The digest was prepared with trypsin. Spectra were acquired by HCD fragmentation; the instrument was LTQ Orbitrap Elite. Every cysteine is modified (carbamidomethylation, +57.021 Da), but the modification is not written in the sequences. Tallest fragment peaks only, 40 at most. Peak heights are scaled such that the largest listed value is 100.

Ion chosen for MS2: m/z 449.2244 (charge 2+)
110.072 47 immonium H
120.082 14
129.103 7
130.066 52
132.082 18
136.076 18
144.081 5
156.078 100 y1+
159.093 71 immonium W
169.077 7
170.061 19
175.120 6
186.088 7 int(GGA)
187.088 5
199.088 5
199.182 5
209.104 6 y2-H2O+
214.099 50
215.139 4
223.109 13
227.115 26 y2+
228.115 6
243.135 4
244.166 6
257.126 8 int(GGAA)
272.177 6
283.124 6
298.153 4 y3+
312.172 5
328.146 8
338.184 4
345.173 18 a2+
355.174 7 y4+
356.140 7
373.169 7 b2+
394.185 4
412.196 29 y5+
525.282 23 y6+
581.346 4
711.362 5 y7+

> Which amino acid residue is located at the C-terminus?
Histidine, symbol H.

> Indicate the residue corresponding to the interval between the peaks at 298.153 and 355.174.
The separation is 57.021, consistent with glycine (G) at residue mass 57.021.

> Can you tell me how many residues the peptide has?
The peptide is 8 residues long.

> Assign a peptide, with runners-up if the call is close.
WWIGGAAH (confidence 99%)